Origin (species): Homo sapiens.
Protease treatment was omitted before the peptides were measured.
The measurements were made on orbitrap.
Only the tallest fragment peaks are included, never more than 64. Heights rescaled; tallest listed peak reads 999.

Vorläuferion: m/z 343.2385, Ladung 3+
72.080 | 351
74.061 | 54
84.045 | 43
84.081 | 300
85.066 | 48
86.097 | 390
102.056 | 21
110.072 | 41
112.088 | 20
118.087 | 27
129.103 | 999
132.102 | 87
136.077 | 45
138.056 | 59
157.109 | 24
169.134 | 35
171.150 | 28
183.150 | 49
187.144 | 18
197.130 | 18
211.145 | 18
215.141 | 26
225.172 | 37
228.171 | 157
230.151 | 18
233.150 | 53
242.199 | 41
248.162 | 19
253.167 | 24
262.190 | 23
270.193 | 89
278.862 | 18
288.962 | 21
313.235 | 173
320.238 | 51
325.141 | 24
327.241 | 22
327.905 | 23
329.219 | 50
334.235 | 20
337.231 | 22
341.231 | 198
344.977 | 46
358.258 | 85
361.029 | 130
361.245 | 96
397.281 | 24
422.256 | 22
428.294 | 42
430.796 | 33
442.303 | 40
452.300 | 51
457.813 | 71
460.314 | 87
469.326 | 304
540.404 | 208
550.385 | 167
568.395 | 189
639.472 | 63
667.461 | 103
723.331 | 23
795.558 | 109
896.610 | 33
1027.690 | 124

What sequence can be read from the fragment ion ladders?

The precursor's neutral mass is 1026.694 Da, given m/z 343.2385 and charge 3+.

Series: y; read from: C-terminus; start: water plus a proton (19.018):
y1 132.102: +113.084 = L/I
y2 233.150: +101.048 = T
y3 361.245: +128.095 = K
y4 460.314: +99.069 = V
Taking the last y ion from MH+ leaves 567.39 = an open gap

Take a proton (1.007) as the start and read the b series from the N-terminus:
b2 270.193: +269.186 = a gap, perhaps L/I + R
b3 341.231: +71.038 = A
b4 469.326: +128.095 = K
b5 568.395: +99.069 = V
b6 667.461: +99.066 = V
b7 795.558: +128.097 = K
b8 896.610: +101.052 = T
Interval from the last b ion to the full peptide (MH+ less H2O): 113.08 = L/I

The steps fix <gap 269.186>AKVVKTL, where a mass stands for residues that they leave open. Each L may be isoleucine.

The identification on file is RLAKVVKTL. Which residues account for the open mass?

RL accounts for the 269.186 gap (calc. 269.185).
Peptide mass: 1026.691 Da (calculated).

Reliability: 0.99
Assigned peaks:
86.097 imm(L/I)
72.080 imm(V)
469.326 b4
84.081 imm(K-NH3)
341.231 b3
568.395 b5
313.235 a3
550.385 b5-H2O
228.171 int KV
795.558 b7
667.461 b6
361.245 y3
270.193 b2
132.102 y1
460.314 y4
639.472 a6
74.061 imm(T)
233.150 y2
452.300 b4-NH3
329.219 int VKT
242.199 a2
442.303 y4-H2O
896.610 b8
215.141 y2-H2O
253.167 b2-NH3
337.231 parent-H2O+++
327.241 int KVV
112.088 imm(R-NH3)
334.235 b6++
230.151 int KT